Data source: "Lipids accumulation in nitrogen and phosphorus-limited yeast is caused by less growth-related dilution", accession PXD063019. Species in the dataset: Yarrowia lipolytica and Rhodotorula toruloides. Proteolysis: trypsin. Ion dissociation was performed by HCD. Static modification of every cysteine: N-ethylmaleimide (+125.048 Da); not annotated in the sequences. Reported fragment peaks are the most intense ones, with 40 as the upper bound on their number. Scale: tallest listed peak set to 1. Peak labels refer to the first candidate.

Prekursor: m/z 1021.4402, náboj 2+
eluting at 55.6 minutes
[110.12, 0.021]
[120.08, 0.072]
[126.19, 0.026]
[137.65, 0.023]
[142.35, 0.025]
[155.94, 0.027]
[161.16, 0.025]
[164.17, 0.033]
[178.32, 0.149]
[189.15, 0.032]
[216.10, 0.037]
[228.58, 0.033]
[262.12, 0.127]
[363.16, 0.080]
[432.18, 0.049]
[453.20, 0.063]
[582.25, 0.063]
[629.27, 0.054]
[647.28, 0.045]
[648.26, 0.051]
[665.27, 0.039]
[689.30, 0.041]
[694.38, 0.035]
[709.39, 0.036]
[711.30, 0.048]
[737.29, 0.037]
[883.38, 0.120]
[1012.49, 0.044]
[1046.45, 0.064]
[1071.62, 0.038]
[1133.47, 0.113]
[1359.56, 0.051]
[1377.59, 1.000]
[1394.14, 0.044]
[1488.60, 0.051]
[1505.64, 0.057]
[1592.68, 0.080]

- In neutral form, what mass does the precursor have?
  Mass (neutral) 2040.866 Da, computed as (m/z − 1.00728) × 2.

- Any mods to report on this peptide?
  None to report.

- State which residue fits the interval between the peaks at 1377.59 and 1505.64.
  The match is glutamine (Q): gap 128.05, residue mass 128.06.

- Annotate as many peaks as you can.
  453.20 y3 +YDR; 582.25 y4 +E; 711.30 y5 +E; 883.38 y7 +TA; 1046.45 y8 +Y; 1133.47 y9 +S; 1377.59 y11 +PF; 689.30 y11++; 1505.64 y12 +Q; 1592.68 y13 +S; 262.12 b2 +FN; 363.16 b3 +T; 1359.56 y11-H2O; 1488.60 y12-NH3; 432.18 b4-H2O; 647.28 b6-H2O; 648.26 b6-NH3; 216.10 internal-NT; 120.08 F immonium

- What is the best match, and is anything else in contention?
  FNTSSQPFSYTAEEYDR [99%]

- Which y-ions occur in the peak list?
  y3, y4, y5, y7, y8, y9, y11, y12 and y13.

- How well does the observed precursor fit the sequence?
  Expected m/z 1021.4423; deviation -2.1 ppm.

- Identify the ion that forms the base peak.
  m/z 1377.59 is identified as y11, representing the last 11 residues (PFSYTAEEYDR), charge 1+.

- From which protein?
  SWR1-complex protein 4 (Rt10032_c01g0420, A0A511K7T1, Rhodotorula toruloides), residues 131 to 147 (shared; other genes: 1).